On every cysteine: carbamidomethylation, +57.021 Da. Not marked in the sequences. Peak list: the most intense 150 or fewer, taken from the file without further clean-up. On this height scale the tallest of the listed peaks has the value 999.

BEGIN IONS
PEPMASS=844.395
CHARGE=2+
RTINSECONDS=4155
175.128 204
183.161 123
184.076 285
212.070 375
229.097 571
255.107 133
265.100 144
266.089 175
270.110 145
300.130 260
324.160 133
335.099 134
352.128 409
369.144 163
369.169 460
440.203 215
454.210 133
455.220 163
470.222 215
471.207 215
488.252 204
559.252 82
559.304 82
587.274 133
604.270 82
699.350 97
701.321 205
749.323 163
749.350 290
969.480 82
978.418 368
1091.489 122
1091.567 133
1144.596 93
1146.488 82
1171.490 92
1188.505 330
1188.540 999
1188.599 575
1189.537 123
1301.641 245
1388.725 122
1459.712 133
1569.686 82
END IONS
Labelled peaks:
212.070 b2-NH3
229.097 b2
300.130 b3
369.144 b4-H2O
470.222 y4-H2O
471.207 y4-NH3
488.252 y4
587.274 internal-PLGGDF
749.350 y6
978.418 y9
1091.489 y10
1171.490 y11-NH3
1188.540 y11
1189.537 y11 isotope
1301.641 y12
1388.725 y13
1459.712 y14
Sequence: NNASLPLGGDFNPTDR (prob. 99%)
Molecular formula: C71H110N22O26
Theoretical neutral mass: 1686.7962 Da
Share of listed intensity explained: 48%
Bonds covered: 8 of 15
Observed mass: 1686.775 Da

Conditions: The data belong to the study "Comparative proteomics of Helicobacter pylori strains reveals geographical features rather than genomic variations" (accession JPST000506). Sample conditions: organism: Helicobacter pylori. The proteins were cleaved with trypsin.